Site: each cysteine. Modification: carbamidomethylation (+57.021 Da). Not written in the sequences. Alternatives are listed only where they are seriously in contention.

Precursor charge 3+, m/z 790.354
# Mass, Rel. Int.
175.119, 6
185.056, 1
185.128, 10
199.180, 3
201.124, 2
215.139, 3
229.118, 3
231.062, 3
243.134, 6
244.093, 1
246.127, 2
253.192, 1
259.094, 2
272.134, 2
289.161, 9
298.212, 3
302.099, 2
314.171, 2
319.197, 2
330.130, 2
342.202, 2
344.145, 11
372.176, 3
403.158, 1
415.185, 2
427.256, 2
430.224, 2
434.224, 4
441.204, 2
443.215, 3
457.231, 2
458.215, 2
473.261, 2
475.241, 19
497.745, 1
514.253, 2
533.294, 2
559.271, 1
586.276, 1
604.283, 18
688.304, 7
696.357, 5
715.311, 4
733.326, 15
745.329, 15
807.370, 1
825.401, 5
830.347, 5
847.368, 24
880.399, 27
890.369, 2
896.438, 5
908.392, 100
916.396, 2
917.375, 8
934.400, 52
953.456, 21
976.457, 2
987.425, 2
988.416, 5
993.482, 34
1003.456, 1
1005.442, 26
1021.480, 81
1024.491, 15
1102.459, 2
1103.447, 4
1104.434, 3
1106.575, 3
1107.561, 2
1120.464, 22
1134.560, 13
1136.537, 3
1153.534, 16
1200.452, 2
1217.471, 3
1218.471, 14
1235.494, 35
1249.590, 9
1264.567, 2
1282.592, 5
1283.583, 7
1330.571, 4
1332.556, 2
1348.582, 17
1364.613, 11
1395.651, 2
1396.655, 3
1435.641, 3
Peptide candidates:
1. CLREEGYILDDASNEEWNR (secure)
Modified residues: only the fixed ones; Elemental formula: C99H149N29O37S; Monoisotopic mass: 2368.0390 Da; Matched intensity: 80%; Protein: DNA ligase (SMACR_00082, A0A8S8ZKB7); Residues: 422-440; Taxon: Sordaria macrospora; Neutral mass: 2368.040 Da
Labelled peaks: 175.119 = y1; 201.124 = int LD-CO; 229.118 = int LD; 231.062 = int DD; 244.093 = int NE; 246.127 = a2; 259.094 = int EE; 272.134 = y2-NH3; 289.161 = y2; 302.099 = int DDA; 342.202 = int ILD; 344.145 = int LDD; 415.185 = y6-H2O++; 430.224 = b3; 457.231 = y3-H2O; 458.215 = y3-NH3; 475.241 = y3; 586.276 = y4-H2O; 604.283 = y4; 688.304 = b5; 715.311 = y5-H2O; 733.326 = y5; 745.329 = b6; 830.347 = y6-NH3; 847.368 = y6; 880.399 = a7; 908.392 = b7; 916.396 = y7-H2O; 917.375 = y7-NH3; 934.400 = y7; 987.425 = y8-H2O; 988.416 = y8-NH3; 993.482 = a8; 1005.442 = y8; 1021.480 = b8; 1102.459 = y9-H2O; 1103.447 = y9-NH3; 1120.464 = y9; 1134.560 = b9; 1217.471 = y10-H2O; 1218.471 = y10-NH3; 1235.494 = y10; 1249.590 = b10; 1330.571 = y11-H2O; 1348.582 = y11; 1364.613 = b11; 1435.641 = b12
Apparently also in the isolation window: LALEEAGAEYVDTAK/2 at m/z 790.39, with 185.128 = b2; 298.212 = b3; 319.197 = y3; 427.256 = b4; 434.224 = y4; 533.294 = y5; 696.357 = y6; 825.401 = y7; 896.438 = y8; 953.456 = y9; 1024.491 = y10; 1153.534 = y11

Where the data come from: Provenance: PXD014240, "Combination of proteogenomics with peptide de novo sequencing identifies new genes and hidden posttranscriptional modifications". Organism(s): Sordaria macrospora. Experimental condition: strain: R19027 (wild type); genotype: wild type; genome: PRJNA391581; material: mycelium; time: 7 days; medium: BMM liquid medium; method: trypsin digestion, pH 8. Proteolysis: trypsin.